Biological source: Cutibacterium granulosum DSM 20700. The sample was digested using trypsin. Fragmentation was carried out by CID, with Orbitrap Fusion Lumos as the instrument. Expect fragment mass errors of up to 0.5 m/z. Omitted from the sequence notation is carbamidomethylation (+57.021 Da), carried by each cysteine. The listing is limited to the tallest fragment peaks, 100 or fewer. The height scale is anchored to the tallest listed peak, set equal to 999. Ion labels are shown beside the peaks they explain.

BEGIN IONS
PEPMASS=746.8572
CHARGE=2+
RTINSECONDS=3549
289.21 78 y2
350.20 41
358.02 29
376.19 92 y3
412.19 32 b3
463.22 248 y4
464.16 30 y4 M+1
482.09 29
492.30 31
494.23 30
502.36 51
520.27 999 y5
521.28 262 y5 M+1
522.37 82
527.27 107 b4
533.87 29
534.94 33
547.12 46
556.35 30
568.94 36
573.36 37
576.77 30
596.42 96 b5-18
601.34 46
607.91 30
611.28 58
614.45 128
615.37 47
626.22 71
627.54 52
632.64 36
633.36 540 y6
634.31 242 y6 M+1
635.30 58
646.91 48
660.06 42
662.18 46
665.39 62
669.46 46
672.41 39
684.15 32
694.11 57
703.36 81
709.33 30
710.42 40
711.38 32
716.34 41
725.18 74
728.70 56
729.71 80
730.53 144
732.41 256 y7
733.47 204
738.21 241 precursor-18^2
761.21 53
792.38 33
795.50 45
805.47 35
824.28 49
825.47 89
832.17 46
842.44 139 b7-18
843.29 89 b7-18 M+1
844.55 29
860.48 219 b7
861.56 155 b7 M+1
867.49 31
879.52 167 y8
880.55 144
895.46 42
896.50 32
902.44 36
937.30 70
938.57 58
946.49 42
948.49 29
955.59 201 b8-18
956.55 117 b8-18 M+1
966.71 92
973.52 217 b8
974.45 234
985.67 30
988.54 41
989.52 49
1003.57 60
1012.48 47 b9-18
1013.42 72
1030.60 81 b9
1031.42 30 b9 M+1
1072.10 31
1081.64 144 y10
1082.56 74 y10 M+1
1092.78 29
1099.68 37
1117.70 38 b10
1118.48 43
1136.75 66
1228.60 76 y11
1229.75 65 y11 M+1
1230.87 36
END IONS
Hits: {"YTFDSFVIGSSNR": 0.99}
PTMs: none
Molecular formula: C67H97N17O22
Theoretical neutral mass: 1491.6994 Da
Mass error: +0.3 ppm
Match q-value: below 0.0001
Taxon: Cutibacterium granulosum
Measured neutral mass: 1491.700 Da